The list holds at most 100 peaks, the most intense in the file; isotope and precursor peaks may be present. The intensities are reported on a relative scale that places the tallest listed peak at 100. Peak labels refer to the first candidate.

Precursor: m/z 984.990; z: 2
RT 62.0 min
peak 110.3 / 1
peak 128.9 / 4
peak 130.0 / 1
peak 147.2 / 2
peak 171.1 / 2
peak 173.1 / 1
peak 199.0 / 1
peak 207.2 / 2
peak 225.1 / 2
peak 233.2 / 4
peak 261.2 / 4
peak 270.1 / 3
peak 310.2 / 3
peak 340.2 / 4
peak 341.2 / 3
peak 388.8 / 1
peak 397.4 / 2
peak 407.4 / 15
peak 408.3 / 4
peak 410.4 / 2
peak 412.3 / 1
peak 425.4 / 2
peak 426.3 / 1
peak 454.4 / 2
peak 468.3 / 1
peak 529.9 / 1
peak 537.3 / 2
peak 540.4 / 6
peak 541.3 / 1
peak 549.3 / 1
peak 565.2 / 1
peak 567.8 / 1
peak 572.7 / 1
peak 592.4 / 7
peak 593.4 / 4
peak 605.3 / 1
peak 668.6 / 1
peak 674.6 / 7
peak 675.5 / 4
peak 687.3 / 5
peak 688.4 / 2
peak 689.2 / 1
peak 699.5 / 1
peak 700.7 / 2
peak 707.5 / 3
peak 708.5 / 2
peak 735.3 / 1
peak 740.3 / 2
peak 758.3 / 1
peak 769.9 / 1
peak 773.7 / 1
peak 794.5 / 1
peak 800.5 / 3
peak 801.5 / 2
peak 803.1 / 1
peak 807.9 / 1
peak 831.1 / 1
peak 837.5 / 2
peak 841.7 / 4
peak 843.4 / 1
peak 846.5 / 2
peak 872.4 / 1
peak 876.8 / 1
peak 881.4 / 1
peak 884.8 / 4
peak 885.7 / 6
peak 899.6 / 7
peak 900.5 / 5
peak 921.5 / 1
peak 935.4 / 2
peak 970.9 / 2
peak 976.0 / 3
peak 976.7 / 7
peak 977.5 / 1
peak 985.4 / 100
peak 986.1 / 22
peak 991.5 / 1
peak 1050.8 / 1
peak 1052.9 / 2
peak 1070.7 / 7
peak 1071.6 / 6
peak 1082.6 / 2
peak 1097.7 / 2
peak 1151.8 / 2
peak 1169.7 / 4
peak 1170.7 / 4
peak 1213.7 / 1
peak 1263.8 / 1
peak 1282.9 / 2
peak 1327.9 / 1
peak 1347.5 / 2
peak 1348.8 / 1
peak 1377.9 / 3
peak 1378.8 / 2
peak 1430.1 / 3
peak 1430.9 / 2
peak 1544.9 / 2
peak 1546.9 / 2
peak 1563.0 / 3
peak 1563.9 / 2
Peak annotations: [(110.3, "imm(H)"), (147.2, "y1"), (310.2, "y2"), (397.4, "a4"), (407.4, "y3"), (408.3, "y3 M+1"), (425.4, "b4"), (540.4, "b5"), (541.3, "b5 M+1"), (592.4, "y5"), (687.3, "b6"), (688.4, "b6 M+1"), (707.5, "y6"), (708.5, "y6 M+1"), (800.5, "b7"), (801.5, "b7 M+1"), (841.7, "y14++"), (899.6, "b8"), (900.5, "b8 M+1"), (976.0, "p-H2O++"), (1070.7, "y9"), (1169.7, "y10"), (1282.9, "y11"), (1377.9, "b12"), (1378.8, "b12 M+1"), (1563.0, "b14"), (1563.9, "b14 M+1")]
Proposed sequence: SISHDFLVSFEDGKPYK - 0.99
Matched intensity: 28% | Backbone bonds with an ion: 11 of 16 | Species: Methylorubrum extorquens

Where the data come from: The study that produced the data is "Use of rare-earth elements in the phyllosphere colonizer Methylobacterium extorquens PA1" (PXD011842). The sample derives from Methylorubrum extorquens PA1. The digest was prepared with trypsin. The mass spectrometer used was Orbitrap Fusion, with HCD as the fragmentation method. Fragment m/z values are accurate only to about 0.5.